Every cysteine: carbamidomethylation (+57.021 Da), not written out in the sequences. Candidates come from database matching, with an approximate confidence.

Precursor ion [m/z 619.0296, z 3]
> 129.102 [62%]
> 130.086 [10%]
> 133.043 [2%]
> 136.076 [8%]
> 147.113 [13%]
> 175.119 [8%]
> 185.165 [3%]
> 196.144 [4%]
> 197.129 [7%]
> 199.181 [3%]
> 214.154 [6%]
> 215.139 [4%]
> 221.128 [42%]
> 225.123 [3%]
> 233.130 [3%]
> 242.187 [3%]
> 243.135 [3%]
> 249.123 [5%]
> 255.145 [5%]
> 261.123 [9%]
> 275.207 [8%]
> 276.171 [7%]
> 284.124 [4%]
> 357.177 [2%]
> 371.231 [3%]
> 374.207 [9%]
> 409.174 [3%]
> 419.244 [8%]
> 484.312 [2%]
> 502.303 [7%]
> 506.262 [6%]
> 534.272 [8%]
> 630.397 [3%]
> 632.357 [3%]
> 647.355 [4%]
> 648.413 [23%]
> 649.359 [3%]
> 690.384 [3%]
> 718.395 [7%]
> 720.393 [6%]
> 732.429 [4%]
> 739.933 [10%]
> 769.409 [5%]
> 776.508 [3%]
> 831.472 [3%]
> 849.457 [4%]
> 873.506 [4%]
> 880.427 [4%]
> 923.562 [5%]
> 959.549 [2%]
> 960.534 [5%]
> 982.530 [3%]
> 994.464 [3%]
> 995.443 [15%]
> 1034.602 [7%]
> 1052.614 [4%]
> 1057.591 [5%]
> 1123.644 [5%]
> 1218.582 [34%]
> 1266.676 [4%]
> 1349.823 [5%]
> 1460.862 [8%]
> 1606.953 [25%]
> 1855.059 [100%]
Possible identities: {"TFKELLAEFKPYIKK": "very strong"}
Mass error: +0.8 ppm | Backbone bonds with an ion: 10 of 14 | Source protein: TCTP domain-containing protein (NEMVEDRAFT_v1g132059, A7SUA9) | Protein positions: 45-59 | Neutral mass: 1854.067 Da | Stretches of unproven order: T1-F2, P11-I13
Assigned peaks:
1855.059: precursor
129.102: y1-H2O
221.128: a2
1606.953: y13
648.413: y5
147.113: y1
130.086: y1-NH3
739.933: y12++
374.207: internal-PYI
1460.862: y12-H2O
136.076: Imm-Y
275.207: y2
502.303: internal-KPYI
1034.602: y8-H2O
506.262: b4
1123.644: y9
1349.823: y11
249.123: b2
923.562: y7
732.429: b6
1052.614: y8
776.508: y6
371.231: internal-KEL
484.312: internal-KELL

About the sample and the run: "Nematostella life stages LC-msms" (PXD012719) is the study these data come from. The sample under study is from Nematostella vectensis. The digesting enzyme was trypsin. Instrument used: Q Exactive. Fragment peaks have been charge-reduced to 1+ wherever their charge could be determined.